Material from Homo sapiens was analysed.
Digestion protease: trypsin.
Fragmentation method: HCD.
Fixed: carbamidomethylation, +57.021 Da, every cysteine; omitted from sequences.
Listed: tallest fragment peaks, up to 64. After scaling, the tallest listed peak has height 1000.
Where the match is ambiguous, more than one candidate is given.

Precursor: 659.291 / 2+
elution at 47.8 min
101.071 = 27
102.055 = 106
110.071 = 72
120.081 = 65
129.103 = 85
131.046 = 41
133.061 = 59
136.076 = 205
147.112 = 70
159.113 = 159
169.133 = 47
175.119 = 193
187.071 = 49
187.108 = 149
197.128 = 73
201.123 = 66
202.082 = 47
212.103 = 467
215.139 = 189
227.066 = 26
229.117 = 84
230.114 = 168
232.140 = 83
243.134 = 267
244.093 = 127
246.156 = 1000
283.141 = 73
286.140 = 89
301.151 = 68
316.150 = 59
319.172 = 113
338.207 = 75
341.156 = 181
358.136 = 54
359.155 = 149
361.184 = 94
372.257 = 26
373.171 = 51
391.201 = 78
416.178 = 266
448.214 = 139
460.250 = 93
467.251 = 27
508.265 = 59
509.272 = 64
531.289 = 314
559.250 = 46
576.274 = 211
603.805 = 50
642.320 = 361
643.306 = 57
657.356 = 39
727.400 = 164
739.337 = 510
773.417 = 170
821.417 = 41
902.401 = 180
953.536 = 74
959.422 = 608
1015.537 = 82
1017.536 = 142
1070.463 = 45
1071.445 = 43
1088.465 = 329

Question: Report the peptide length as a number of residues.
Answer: Its length is 11 residues.

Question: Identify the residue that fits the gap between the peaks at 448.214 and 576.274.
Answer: The observed gap, 128.060, agrees with the residue mass of glutamine (Q), 128.059.

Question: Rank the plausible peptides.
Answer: (+43.01)-SVEGYYQESGR (99%)

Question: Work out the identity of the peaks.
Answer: 101.071 immonium Q; 102.055 immonium E; 131.046 b1; 136.076 immonium Y; 175.119 y1; 187.071 internal EG; 201.123 internal VE-CO; 212.103 b2-H2O; 229.117 internal VE; 230.114 b2; 232.140 y2; 286.140 internal VEG; 319.172 y3; 359.155 b3; 416.178 b4; 448.214 y4; 559.250 y5-NH3; 576.274 y5; 739.337 y6; 902.401 y7; 959.422 y8; 1070.463 y9-H2O; 1071.445 y9-NH3; 1088.465 y9

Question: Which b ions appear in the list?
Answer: b1, b2, b3 and b4.

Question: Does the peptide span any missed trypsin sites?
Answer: No.

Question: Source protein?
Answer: RecQ-like DNA helicase BLM (BLM, P54132), residues 969 to 979.